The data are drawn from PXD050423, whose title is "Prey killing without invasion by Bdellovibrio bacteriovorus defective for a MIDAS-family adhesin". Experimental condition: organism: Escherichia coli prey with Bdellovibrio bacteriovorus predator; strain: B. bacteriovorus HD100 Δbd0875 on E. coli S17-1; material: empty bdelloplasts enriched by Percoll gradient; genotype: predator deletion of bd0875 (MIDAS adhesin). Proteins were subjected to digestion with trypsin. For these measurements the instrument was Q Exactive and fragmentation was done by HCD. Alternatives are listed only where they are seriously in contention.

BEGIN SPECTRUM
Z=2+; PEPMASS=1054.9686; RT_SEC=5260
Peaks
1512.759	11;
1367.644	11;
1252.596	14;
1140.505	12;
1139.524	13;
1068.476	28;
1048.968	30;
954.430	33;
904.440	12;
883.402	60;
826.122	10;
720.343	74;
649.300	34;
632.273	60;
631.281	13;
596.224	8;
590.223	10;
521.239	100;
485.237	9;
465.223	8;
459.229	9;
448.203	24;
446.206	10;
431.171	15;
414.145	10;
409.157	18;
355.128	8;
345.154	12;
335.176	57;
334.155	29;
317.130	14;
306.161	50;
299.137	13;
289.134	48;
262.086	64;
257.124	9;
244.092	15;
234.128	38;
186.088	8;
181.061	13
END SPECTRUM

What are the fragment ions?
{"335.176": "y3", "521.239": "y5", "649.300": "y6", "720.343": "y7", "883.402": "y8", "954.430": "y9", "1068.476": "y10", "1139.524": "y11", "1252.596": "y12", "1367.644": "y13", "334.155": "b2", "448.203": "b3", "446.206": "y4-18", "631.281": "y6-18", "632.273": "y6-17", "431.171": "b3-17", "306.161": "a2", "186.088": "int. AN", "244.092": "int. GEG", "257.124": "int. ANA", "262.086": "int. NM[+15.9949]", "409.157": "int. FNM[+15.9949]"}

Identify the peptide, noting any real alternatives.
WFNM[+15.9949]FDLANAYAQGEGMK 0.99

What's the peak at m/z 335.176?
Assignment for m/z 335.176: y3, i.e. the last 3 residues (GMK), charge 1+.